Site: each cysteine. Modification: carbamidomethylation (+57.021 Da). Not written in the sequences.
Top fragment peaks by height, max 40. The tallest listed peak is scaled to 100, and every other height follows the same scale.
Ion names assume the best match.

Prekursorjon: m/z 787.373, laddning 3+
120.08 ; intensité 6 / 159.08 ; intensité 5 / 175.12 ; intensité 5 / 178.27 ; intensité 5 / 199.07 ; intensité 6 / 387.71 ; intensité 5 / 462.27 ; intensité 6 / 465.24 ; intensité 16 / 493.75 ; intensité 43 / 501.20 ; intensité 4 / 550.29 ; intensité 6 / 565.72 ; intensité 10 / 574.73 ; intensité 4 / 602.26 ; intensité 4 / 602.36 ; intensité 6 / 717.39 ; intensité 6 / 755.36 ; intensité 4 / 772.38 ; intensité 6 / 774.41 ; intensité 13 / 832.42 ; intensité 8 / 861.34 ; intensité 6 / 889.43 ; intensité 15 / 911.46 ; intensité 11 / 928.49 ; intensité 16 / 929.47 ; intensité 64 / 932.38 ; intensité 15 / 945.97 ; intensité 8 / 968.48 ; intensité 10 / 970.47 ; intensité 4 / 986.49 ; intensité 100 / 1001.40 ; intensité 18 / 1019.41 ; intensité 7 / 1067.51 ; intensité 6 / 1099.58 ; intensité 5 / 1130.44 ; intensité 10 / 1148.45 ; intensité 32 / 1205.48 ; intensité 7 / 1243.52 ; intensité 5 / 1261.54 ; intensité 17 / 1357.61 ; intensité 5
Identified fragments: none made
Peptide matches: no reliable match

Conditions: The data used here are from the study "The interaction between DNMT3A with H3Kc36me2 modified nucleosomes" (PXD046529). The sample under study is from Homo sapiens. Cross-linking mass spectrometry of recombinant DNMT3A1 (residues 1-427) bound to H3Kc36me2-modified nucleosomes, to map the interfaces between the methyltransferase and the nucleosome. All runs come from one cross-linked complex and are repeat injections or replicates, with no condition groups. Sample conditions: material: recombinant DNMT3A1 (1-427) in complex with H3Kc36me2 nucleosomes; treatment: EDC/sulfo-NHS cross-linking; extract: gel bands above DNMT3A1 1-427, tryptic digest. The peptides come from proteins digested with trypsin. The mass spectrometer was Orbitrap Fusion Lumos.